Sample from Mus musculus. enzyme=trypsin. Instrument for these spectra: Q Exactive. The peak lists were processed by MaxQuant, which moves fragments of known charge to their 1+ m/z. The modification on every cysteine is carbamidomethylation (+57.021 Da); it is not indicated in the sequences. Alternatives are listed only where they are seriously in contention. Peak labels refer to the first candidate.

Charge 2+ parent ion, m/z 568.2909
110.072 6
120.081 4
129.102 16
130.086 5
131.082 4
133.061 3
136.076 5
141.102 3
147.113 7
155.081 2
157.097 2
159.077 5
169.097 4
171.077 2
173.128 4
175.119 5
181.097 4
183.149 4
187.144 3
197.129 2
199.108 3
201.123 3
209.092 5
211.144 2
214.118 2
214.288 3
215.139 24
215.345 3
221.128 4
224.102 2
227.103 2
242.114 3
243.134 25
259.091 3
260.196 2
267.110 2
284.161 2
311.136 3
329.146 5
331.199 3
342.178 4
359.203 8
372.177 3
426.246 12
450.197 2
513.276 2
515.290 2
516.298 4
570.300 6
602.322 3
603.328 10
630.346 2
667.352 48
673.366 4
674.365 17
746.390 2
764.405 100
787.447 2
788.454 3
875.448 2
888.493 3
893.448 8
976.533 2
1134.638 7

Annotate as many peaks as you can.
y1 +R: 175.119
y4 +PGP: 426.246
y5 +S: 513.276
y6 +G: 570.300
y7 +P: 667.352
y8 +P: 764.405
y9 +E: 893.448
b2 +LE: 243.134
b3 +E: 372.177
y8-H2O: 746.390
a2: 215.139
internal-PG: 155.081
internal-EP-CO: 199.108
internal-EP-H2O: 209.092
internal-PGS-H2O: 224.102
internal-EP: 227.103
internal-PGS: 242.114
internal-EE: 259.091

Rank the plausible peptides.
LEEPPGSPGPR
ID confidence: almost certain